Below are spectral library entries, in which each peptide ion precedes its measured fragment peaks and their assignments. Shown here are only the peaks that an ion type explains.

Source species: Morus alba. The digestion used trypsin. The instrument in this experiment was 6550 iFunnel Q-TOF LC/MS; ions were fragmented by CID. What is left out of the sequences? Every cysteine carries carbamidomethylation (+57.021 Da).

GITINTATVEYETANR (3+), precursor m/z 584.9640
	72.081 ... 43 immonium V
	74.059 ... 19 immonium T
	84.043 ... 21 immonium E-H2O
	86.094 ... 77 immonium L/I
	102.055 ... 56 immonium E
	136.074 ... 97 immonium Y
	143.118 ... 100 a2+
	171.112 ... 47 b2+
	272.158 ... 59 b3+
	289.160 ... 24 y2+
	360.200 ... 47 y3+
	461.241 ... 93 y4+
	572.278 ... 23 y5-H2O+
	590.291 ... 41 y5+
	753.352 ... 74 y6+
	882.396 ... 21 y7+
	1082.500 ... 25 y9+
Conf.: 99%